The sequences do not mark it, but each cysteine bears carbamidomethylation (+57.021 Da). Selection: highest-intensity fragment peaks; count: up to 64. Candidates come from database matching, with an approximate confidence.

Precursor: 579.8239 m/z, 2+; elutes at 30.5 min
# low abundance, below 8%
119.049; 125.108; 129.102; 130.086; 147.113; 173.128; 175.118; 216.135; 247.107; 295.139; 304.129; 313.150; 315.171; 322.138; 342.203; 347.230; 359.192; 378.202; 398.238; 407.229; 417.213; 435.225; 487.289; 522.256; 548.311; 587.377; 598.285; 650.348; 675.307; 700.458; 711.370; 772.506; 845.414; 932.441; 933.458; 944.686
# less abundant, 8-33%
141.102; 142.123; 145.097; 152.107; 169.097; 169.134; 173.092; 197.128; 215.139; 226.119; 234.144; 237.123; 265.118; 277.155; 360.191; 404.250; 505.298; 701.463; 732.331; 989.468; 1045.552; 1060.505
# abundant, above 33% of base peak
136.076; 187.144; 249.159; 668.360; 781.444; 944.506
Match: LTYIYTGLSK
Conf.: 99%
Not ruled out: none close
PTMs: none
Formula: C55H87N11O16
Calculated mass: 1157.6332 Da
Explained intensity: 66%
Bonds covered: 9 of 9
Protein's organism: Homo sapiens
Annotated peaks: 129.102 y1-H2O, 130.086 y1-NH3, 136.076 imm. Y, 147.113 y1, 187.144 a2, 197.128 b2-H2O, 215.139 b2, 216.135 y2-H2O, 234.144 y2, 237.123 internal TY-CO, 247.107 internal TY-H2O, 249.159 internal YI-CO, 265.118 internal TY, 277.155 internal YI, 304.129 internal YTG-H2O, 322.138 internal YTG, 347.230 y3, 359.192 internal TGLS, 360.191 b3-H2O, 378.202 b3, 404.250 y4, 435.225 internal IYTG, 487.289 y5-H2O, 505.298 y5, 650.348 y6-H2O, 668.360 y6, 781.444 y7, 944.506 y8, 1045.552 y9

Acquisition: Taxonomy: Homo sapiens. Sample details: material: urine; clinical group: healthy; extract: protein fraction (ultrafiltration retentate, digested); fraction: fraction 3-5; method: LC-MS/MS, Q Exactive. Fragmentation mode: HCD.